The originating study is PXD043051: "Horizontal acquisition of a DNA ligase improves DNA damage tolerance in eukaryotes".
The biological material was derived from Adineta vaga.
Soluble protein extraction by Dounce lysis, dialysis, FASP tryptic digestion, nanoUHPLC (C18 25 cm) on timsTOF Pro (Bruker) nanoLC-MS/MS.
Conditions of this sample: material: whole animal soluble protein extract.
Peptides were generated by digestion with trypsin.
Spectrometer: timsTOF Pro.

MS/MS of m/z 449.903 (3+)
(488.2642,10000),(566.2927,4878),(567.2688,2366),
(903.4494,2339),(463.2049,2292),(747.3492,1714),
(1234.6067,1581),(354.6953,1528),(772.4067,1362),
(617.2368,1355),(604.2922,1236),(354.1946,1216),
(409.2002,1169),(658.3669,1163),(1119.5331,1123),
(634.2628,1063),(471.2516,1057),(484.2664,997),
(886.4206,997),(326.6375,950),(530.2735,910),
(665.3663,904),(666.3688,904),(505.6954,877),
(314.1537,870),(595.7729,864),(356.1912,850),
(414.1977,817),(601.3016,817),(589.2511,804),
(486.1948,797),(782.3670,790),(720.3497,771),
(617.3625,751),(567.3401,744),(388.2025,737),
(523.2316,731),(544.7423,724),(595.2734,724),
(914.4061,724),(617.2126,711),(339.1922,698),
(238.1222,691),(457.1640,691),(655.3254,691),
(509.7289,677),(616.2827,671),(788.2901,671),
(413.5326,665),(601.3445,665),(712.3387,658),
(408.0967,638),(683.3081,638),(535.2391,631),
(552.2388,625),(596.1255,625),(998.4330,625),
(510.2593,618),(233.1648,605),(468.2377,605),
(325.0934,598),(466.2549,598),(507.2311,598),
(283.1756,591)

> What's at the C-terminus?
Lysine (K).

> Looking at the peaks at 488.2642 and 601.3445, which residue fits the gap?
The match is leucine or isoleucine (L/I): gap 113.0803, residue mass 113.0841.

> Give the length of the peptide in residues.
12 residues.

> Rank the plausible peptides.
* LPSFMNGIFGHK [99%]

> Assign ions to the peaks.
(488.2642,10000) y4,(566.2927,4878) unassigned,(567.2688,2366) unassigned,
(903.4494,2339) y8,(463.2049,2292) unassigned,(747.3492,1714) b7,
(1234.6067,1581) y11,(354.6953,1528) unassigned,(772.4067,1362) y7,
(617.2368,1355) unassigned,(604.2922,1236) unassigned,(354.1946,1216) unassigned,
(409.2002,1169) unassigned,(658.3669,1163) y6,(1119.5331,1123) y10-H2O,
(634.2628,1063) int. PSFMNG,(471.2516,1057) unassigned,(484.2664,997) unassigned,
(886.4206,997) y8-NH3,(326.6375,950) unassigned,(530.2735,910) unassigned,
(665.3663,904) unassigned,(666.3688,904) unassigned,(505.6954,877) unassigned,
(314.1537,870) unassigned,(595.7729,864) unassigned,(356.1912,850) unassigned,
(414.1977,817) unassigned,(601.3016,817) b11++,(589.2511,804) unassigned,
(486.1948,797) unassigned,(782.3670,790) unassigned,(720.3497,771) unassigned,
(617.3625,751) unassigned,(567.3401,744) unassigned,(388.2025,737) unassigned,
(523.2316,731) unassigned,(544.7423,724) unassigned,(595.2734,724) unassigned,
(914.4061,724) unassigned,(617.2126,711) unassigned,(339.1922,698) unassigned,
(238.1222,691) unassigned,(457.1640,691) unassigned,(655.3254,691) unassigned,
(509.7289,677) unassigned,(616.2827,671) unassigned,(788.2901,671) unassigned,
(413.5326,665) unassigned,(601.3445,665) y5,(712.3387,658) unassigned,
(408.0967,638) unassigned,(683.3081,638) unassigned,(535.2391,631) unassigned,
(552.2388,625) unassigned,(596.1255,625) unassigned,(998.4330,625) unassigned,
(510.2593,618) unassigned,(233.1648,605) unassigned,(468.2377,605) unassigned,
(325.0934,598) unassigned,(466.2549,598) unassigned,(507.2311,598) unassigned,
(283.1756,591) unassigned

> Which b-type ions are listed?
b7 and b11.

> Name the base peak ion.
m/z 488.2642 is assigned as y4, that is, the last 4 residues (FGHK), charge 1+.

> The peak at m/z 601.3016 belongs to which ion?
At m/z 601.3016 the ion is b11++, which denotes the first 11 residues (LPSFMNGIFGH), charge 2+.